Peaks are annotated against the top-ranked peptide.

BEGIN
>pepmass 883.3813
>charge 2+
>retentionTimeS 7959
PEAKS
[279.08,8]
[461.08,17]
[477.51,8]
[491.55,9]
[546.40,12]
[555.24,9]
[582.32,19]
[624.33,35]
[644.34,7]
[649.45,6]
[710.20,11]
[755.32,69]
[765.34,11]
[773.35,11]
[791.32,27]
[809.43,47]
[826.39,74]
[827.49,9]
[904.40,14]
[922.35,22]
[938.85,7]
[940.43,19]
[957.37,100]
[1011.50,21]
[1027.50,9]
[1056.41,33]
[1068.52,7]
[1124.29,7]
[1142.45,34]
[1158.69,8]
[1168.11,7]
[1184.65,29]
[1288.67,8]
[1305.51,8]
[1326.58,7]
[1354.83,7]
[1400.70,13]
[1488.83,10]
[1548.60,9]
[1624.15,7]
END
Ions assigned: 461.08 y4, 624.33 y5, 755.32 y6, 826.39 y7, 957.37 y8, 1056.41 y9, 1184.65 y10, 1400.70 y12, 279.08 b2, 582.32 b5, 710.20 b6, 809.43 b7, 940.43 b8, 1011.50 b9, 1142.45 b10, 1305.51 b11, 1548.60 b13, 791.32 b7-H2O, 922.35 b8-H2O, 1124.29 b10-H2O, 1288.67 b11-NH3, 827.49 y7 13C
Proposed peptides: {"DYSDTQVMAMYNEAK": "near certain, 99%"}
Mods: none | Theoretical neutral mass: 1764.7335 Da | Error: +8.2 ppm | Explained intensity: 80% | Measured neutral mass: 1764.748 Da | Order not fixed by the main ion series: D1-Y2, D4-T5, N12-E13, A14-K15

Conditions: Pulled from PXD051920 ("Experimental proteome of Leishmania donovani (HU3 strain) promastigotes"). The sample derives from Leishmania donovani. Deep proteome profiling of Leishmania donovani HU3 promastigotes used for proteogenomic re-annotation of the genome, including new protein-coding genes, N-terminal extensions and post-translational modifications. A single cultured sample was digested by different procedures (S-Trap or in-gel, trypsin or chymotrypsin) and analysed by LC-MS/MS; there are no experimental groups. Sample details: strain: HU3; material: promastigote cells; time: mid-logarithmic growth phase; medium: RPMI with 10% fetal bovine serum and hemin. Proteolytic enzyme: trypsin. Instrument | LTQ Orbitrap Velos. Low-resolution MS/MS; allow 0.5 m/z on fragment masses.